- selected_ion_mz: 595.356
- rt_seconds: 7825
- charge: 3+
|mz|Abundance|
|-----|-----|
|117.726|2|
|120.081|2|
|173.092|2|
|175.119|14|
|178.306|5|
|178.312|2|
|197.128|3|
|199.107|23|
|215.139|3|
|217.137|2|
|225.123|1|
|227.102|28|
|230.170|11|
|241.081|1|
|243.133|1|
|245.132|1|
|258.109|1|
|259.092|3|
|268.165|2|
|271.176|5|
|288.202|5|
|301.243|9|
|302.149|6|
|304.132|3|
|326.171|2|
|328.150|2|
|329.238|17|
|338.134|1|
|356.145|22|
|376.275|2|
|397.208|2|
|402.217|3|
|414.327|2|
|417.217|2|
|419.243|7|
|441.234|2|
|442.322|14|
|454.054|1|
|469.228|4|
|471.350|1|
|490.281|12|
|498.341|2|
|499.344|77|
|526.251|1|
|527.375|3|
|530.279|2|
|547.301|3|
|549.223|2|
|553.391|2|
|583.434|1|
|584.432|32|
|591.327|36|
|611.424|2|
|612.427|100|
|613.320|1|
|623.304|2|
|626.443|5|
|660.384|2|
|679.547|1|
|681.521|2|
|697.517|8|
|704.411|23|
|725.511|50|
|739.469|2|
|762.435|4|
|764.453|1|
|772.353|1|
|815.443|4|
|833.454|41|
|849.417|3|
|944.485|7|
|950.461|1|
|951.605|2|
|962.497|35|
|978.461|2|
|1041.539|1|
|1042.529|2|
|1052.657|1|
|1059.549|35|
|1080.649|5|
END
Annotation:
m/z 175.119: y1 +R
m/z 288.202: y2 +L
m/z 419.243: y3 +M
m/z 490.281: y4 +A
m/z 591.327: y5 +T
m/z 704.411: y6 +I
m/z 833.454: y7 +E
m/z 962.497: y8 +E
m/z 1059.549: y9 +P
m/z 530.279: y9^2
m/z 329.238: b1 +(tmt)-V
m/z 442.322: b2 +L
m/z 499.344: b3 +G
m/z 612.427: b4 +L
m/z 725.511: b5 +L
m/z 951.605: b7 +PE
m/z 1080.649: b8 +E
m/z 271.176: y2-NH3
m/z 402.217: y3-NH3
m/z 815.443: y7-H2O
m/z 944.485: y8-H2O
m/z 1041.539: y9-H2O
m/z 1042.529: y9-NH3
m/z 301.243: a1
m/z 414.327: a2
m/z 471.350: a3
m/z 584.432: a4
m/z 697.517: a5
m/z 1052.657: a8
m/z 173.092: internal TA
m/z 197.128: internal IT-H2O
m/z 199.107: internal PE-CO
m/z 215.139: internal IT
m/z 217.137: internal ML-CO
m/z 225.123: internal EI-H2O
m/z 227.102: internal PE
m/z 241.081: internal EE-H2O
m/z 243.133: internal EI
m/z 245.132: internal ML
m/z 259.092: internal EE
m/z 304.132: internal TAM
m/z 338.134: internal PEE-H2O
m/z 356.145: internal PEE
m/z 417.217: internal ITAM
m/z 469.228: internal LPEE
m/z 230.170: whole tag
Proposed peptide: (tmt)-VLGLLPEEITAMLR
Estimated probability: 99%
Competing matches: nothing close
PTMs: a TMT 6/10/11-plex tag on the N-terminus | Bond coverage: 13 of 13 | Protein match: Myosin-14 (Myh14, Q6URW6) | Position in protein: 358-371 | Taxon: Mus musculus | Neutral mass: 1783.046 Da

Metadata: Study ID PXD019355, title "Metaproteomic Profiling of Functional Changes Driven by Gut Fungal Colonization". The sample was prepared from Mus musculus. Sample conditions: material: jejunal tissue. The peptides come from proteins digested with trypsin. MS instrument: Orbitrap Fusion Lumos | fragmentation: HCD.